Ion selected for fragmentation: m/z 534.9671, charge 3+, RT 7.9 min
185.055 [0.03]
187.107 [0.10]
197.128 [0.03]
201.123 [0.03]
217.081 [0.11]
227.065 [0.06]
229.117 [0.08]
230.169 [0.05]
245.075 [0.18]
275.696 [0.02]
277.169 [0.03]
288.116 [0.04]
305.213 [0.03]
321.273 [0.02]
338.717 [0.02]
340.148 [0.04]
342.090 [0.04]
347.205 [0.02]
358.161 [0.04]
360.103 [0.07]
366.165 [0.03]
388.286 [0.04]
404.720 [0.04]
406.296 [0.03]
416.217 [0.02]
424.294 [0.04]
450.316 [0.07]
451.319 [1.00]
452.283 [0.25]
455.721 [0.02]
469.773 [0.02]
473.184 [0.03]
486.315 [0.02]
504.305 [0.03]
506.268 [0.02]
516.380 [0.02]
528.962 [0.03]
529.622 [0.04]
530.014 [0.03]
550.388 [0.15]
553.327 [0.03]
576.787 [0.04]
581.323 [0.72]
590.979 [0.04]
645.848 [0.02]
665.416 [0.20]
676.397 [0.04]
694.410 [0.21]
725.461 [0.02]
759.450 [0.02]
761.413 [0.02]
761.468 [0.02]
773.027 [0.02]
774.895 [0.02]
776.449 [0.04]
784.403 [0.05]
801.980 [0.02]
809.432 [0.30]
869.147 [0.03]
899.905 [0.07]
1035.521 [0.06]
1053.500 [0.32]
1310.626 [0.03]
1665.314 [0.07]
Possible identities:
1) (tmtpro)-FELDEDVK(tmtpro): 99%
Modifications: a TMTpro tag on the N-terminus and a TMTpro tag on K8
Chemical formula: C60[13C]14H117N11[15N]4O23
Monoisotopic mass: 1601.8798 Da
Taxon: Homo sapiens
Neutral mass: 1601.879 Da
Order taken from the database: none
Peak annotations: y1 = 451.319, b2 = 581.323, b6 = 1053.500, b4 = 809.432, b1 = 452.283, b3 = 694.410, y3 = 665.416, DE internal = 245.075, y2 = 550.388, DE-CO internal = 217.081, LD internal = 229.117, DED internal = 360.103, DE-H2O internal = 227.065, DED-H2O internal = 342.090, y4-H2O = 776.449, b3-H2O = 676.397, ELD internal = 358.161, a1 = 424.294, ELD-H2O internal = 340.148, a2 = 553.327, parent-H2O+++ = 528.962, tag ion = 305.213, LDED internal = 473.184, LD-CO internal = 201.123, y2++ = 275.696

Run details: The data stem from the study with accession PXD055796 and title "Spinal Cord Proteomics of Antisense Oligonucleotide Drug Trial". The sample is from Homo sapiens. Digested with trypsin. The measurements used Orbitrap Astral as the mass spectrometer and HCD for fragmentation.